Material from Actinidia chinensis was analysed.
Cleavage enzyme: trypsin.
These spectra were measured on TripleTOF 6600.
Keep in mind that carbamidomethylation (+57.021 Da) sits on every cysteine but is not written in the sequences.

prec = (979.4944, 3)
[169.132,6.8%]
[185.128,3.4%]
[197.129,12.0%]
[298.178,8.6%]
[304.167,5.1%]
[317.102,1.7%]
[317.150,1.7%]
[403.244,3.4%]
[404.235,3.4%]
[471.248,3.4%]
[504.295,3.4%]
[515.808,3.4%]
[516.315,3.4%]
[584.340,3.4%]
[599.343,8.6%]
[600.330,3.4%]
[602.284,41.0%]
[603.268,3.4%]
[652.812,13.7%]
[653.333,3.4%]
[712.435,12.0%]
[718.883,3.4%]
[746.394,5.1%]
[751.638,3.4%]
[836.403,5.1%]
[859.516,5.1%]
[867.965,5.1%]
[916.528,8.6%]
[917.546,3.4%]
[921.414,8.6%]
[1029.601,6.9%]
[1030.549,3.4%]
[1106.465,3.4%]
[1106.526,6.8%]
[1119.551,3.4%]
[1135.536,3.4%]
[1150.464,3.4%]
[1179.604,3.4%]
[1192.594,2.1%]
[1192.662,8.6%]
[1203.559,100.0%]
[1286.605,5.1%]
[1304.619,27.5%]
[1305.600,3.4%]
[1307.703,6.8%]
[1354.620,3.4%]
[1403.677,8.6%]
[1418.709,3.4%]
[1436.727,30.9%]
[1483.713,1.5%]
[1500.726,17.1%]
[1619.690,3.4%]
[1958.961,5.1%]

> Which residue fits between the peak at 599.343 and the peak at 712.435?
It works out to 113.092, which fits leucine or isoleucine (L/I) (residue mass 113.084).

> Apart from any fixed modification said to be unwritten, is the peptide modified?
None.

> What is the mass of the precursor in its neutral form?
Take the m/z, subtract 1.00728, multiply what remains by 3, and you get 2935.461 Da.

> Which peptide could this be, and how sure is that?
KTGQALIFGIYDEPVTPGQCNMIVER
Confidence: firm

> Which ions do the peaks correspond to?
169.132 [int PV-CO] | 185.128 [int AL] | 197.129 [int PV] | 298.178 [int PVT] | 304.167 [y2] | 516.315 [y4] | 599.343 [b6] | 602.284 [y10^2] | 652.812 [y11^2] | 712.435 [b7] | 718.883 [b13^2] | 859.516 [b8] | 916.528 [b9] | 921.414 [y7] | 1029.601 [b10] | 1106.526 [y9] | 1192.662 [b11] | 1203.559 [y10] | 1286.605 [y11-H2O] | 1304.619 [y11] | 1307.703 [b12] | 1403.677 [y12] | 1418.709 [b13-H2O] | 1436.727 [b13] | 1483.713 [y13-NH3] | 1500.726 [y13]

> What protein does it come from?
Profilin (CEY00_Acc17734, A0A2R6QFI9), residues 138 to 163 (other genes whose proteins hold it: 1).